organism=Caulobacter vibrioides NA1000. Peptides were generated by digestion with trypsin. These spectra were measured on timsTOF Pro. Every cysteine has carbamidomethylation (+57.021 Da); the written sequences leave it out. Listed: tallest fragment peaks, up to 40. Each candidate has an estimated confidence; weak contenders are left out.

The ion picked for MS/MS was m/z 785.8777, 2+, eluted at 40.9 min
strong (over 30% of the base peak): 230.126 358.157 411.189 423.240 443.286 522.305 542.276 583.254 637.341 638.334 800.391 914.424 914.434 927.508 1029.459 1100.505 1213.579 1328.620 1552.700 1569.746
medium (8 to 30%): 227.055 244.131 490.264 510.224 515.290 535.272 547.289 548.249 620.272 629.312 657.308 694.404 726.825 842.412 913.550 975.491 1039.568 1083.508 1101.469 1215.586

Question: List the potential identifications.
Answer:
  LEDLADNYDVFTR (90%)

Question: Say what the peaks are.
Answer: 358.157: b3, 423.240: y3, 522.305: y4, 542.276: b5, 629.312: a6, 637.341: y5, 657.308: b6, 800.391: y6, 914.434: y7, 1029.459: y8, 1100.505: y9, 1213.579: y10, 1328.620: y11

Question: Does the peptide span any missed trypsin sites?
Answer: Count: 0.